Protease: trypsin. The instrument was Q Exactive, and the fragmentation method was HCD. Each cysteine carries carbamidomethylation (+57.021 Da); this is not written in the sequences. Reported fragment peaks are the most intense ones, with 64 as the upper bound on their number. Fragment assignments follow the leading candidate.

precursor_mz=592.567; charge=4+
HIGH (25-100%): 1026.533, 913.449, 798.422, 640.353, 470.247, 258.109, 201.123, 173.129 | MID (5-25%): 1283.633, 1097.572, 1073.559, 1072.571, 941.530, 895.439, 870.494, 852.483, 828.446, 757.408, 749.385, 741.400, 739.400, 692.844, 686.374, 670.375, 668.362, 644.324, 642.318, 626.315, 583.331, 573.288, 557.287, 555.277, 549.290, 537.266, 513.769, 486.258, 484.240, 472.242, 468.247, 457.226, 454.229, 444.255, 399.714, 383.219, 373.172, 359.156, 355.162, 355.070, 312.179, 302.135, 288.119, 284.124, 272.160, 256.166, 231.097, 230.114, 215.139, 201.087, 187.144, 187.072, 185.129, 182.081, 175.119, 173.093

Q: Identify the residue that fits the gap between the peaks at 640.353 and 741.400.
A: The spacing of 101.047 matches threonine (T), whose residue mass is 101.048.

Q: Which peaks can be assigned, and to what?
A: y(1) +R at 175.119; y(2) +H at 312.179; y(3) +A at 383.219; y(4) +S at 470.247; y(5) +I at 583.331; y(6) +G at 640.353; y(7) +T at 741.400; y(8) +G at 798.422; y(8)++ at 399.714; y(9) +D at 913.449; y(9)++ at 457.226; y(10) +L at 1026.533; y(10)++ at 513.769; y(11) +A at 1097.572; y(11)++ at 549.290; y(13) +GE at 1283.633; y(13)++ at 642.318; y(14)++ +T at 692.844; y(15)++ +L at 749.385; b(2) +SL at 201.123; b(3) +A at 272.160; b(6) +TEA at 573.288; b(7) +I at 686.374; b(8) +A at 757.408; b(9) +L at 870.494; y(9)-H2O at 895.439; b(5)-H2O at 484.240; b(6)-H2O at 555.277; b(7)-H2O at 668.362; b(8)-H2O at 739.400; b(9)-H2O at 852.483; a(2) at 173.129; AT internal at 173.093; LA internal at 185.129; GE internal at 187.072; LT-CO internal at 187.144; EA internal at 201.087; LT internal at 215.139; TE internal at 231.097; AIA internal at 256.166; GEA internal at 258.109; ATE-H2O internal at 284.124; TGE internal at 288.119; ATE internal at 302.135; TGEA internal at 359.156; ATEA internal at 373.172

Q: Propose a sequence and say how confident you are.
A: SLATEAIALLTGEALDGTGISAHR
Confidence: firm
Alternative assignments: none

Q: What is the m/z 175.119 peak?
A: For m/z 175.119, the assignment is y(1): the last residue (R), charge 1+.

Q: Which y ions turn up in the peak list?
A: y1, y2, y3, y4, y5, y6, y7, y8, y9, y10, y11, y13, y14 and y15.